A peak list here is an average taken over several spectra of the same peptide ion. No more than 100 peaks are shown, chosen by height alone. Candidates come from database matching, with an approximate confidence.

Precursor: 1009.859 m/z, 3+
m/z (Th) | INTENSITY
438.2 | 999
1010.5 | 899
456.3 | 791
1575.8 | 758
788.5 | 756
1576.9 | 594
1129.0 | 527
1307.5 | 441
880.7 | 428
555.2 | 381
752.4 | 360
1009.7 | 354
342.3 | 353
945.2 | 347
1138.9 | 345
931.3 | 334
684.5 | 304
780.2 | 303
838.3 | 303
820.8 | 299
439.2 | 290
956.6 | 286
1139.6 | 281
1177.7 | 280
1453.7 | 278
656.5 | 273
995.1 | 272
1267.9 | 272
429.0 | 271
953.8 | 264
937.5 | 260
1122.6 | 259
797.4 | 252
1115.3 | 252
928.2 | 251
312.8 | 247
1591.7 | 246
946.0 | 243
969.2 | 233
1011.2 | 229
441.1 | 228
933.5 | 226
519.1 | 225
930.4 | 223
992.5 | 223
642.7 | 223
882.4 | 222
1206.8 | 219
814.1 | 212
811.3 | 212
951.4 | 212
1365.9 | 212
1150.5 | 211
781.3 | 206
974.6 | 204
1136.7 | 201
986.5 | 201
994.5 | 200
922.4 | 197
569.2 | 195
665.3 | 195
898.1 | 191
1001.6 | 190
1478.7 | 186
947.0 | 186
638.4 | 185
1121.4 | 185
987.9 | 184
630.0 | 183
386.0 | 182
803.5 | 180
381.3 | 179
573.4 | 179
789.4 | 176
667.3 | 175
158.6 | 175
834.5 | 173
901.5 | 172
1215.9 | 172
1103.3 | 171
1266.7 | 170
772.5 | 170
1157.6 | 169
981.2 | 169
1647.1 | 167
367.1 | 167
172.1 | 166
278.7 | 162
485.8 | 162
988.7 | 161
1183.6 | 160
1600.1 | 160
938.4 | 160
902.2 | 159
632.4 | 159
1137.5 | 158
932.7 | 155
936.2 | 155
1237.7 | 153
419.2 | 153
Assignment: Q(pyro)ADSAVELENVELAPLVETVVSAHSLPAR (prob. 95%)
Mods: cyclisation to pyroglutamate on Q1
Chemical formula: C132H215N35O46
Theoretical neutral mass: 3026.5560 Da
Share of listed intensity explained: 32%
Backbone bonds with an ion: 15 of 28
Stretches of unproven order: Q1-V6, E9-N10, L16-V17, T19-V20, A23-L26, P27-R29
Interpreted peaks:
| m/z | ion |
|---|---|
| 172.1 | y3^2+ |
| 367.1 | b4-18 |
| 438.2 | y4-18 or b5-18 |
| 456.3 | y4 or b5 |
| 555.2 | b6 |
| 667.3 | b7-17 |
| 684.5 | b7 |
| 788.5 | y15^2+ |
| 797.4 | b8 |
| 838.3 | y8 |
| 880.7 | y17^2+ |
| 937.5 | y9 |
| 938.4 | y9 isotope |
| 945.2 | y18^2+ |
| 994.5 | y19^2+ |
| 1137.5 | y11 |
| 1138.9 | b22^2+ |
| 1237.7 | y23^2+ |
| 1266.7 | y12 |
| 1365.9 | y13 or y26^2+ |
| 1478.7 | y14 |
| 1575.8 | y15 |
| 1576.9 | y15 isotope |
| 1647.1 | y16 |

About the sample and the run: The sample analysed here came from Escherichia coli. Fragmentation method: HCD. MS2 resolution: low (0.5 m/z tolerance).